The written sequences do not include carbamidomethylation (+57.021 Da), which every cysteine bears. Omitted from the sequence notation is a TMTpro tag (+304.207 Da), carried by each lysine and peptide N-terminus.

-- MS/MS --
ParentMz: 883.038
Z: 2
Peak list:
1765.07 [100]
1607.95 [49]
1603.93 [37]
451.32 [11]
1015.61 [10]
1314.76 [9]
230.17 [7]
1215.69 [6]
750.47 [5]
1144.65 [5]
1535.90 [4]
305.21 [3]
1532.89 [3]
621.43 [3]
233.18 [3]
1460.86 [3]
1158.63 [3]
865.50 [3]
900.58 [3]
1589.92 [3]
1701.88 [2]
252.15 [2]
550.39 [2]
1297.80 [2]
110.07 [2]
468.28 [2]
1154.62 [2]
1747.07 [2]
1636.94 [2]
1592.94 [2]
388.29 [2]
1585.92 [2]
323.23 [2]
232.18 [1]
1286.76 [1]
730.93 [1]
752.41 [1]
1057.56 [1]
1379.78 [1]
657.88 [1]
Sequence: YKDEAVK - secure
Formula: C62[13C]21H136N12[15N]6O22
Matched intensity: 55%
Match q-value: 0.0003
Protein: Nebulette isoform X1 (NEBL, A0A9F2NVJ8)
Residues: 595-601
Species: Python bivittatus
Measured neutral mass: 1764.061 Da
Residues whose order the peaks leave open: none
Peak labels:
- y1, 451.32
- y2, 550.39
- y3, 621.43
- y4, 750.47
- y5, 865.50
- y6, 1297.80
- b1, 468.28
- b2, 900.58
- b3, 1015.61
- b4, 1144.65
- b5, 1215.69
- b6, 1314.76
- b6^2, 657.88
- a6, 1286.76
- precursor, 1765.07
- intact tag, 305.21

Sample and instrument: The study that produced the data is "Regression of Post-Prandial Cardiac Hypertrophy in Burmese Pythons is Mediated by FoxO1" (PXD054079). The biological source of the sample is Python bivittatus. Ventricle lysed in SDS buffer, reduced/alkylated, SP3 digestion with Lys-C/trypsin, TMTpro 16-plex labelling, high-pH reversed-phase fractionation into 12 fractions, nano C18 LC on Q Exactive HF-X, HCD MS2 data-dependent top-15. Conditions of this sample: material: heart ventricle tissue; mixed: pooled feeding timepoints (TMT multiplex). The proteins had been digested by trypsin. Instrument | Q Exactive HF-X. The software merged each recognised isotope cluster into one peak at charge 1.